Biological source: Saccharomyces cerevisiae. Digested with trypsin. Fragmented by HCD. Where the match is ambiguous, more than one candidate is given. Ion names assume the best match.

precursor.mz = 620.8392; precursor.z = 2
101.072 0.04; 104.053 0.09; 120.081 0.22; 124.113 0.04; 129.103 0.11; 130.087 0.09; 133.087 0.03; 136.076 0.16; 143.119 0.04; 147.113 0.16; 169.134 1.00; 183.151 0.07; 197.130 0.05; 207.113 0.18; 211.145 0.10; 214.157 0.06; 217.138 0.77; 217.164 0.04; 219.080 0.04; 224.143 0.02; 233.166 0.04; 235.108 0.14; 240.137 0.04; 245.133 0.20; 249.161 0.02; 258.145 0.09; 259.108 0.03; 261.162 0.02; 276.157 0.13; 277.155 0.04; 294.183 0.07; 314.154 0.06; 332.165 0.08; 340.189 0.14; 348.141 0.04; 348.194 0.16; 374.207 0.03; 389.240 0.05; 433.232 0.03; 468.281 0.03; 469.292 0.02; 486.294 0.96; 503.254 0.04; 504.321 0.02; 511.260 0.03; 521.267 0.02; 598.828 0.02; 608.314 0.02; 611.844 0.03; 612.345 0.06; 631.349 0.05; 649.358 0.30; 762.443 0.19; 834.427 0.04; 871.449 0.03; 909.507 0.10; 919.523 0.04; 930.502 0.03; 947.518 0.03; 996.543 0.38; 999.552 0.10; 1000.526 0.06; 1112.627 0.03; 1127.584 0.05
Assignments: y1 +K 147.11; y2 +E 276.16; y3 +L 389.24; y4 +P 486.29; y5 +Y 649.36; y6 +L 762.44; y7 +F 909.51; y8 +S 996.54; y9 +M 1127.58; b2 +LM 245.13; b3 +S 332.17; y1-H2O 129.10; y1-NH3 130.09; y2-H2O 258.15; y4-H2O 468.28; y5-H2O 631.35; b3-H2O 314.15; b7-H2O 834.43; a2 217.14; internal PL-CO 183.15; internal SF-CO 207.11; internal PL 211.15; internal MS 219.08; internal FL-CO 233.17; internal SF 235.11; internal LY-CO 249.16; internal FL 261.16; internal LY 277.16; internal PLE 340.19; internal SFL 348.19; internal LYP 374.21; internal YPLE 503.25; internal SFLY 511.26; imm. M 104.05; imm. F 120.08; imm. Y 136.08
Matches: {"LMSFLYPLEK": "very strong"}
Calculated monoisotopic mass: 1239.6573 Da; Error: +5.2 ppm; Matched intensity: 73%; Cleavages seen: 9 of 9; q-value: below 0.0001; Source protein: Large ribosomal subunit protein bL28m (MRPL24, P36525)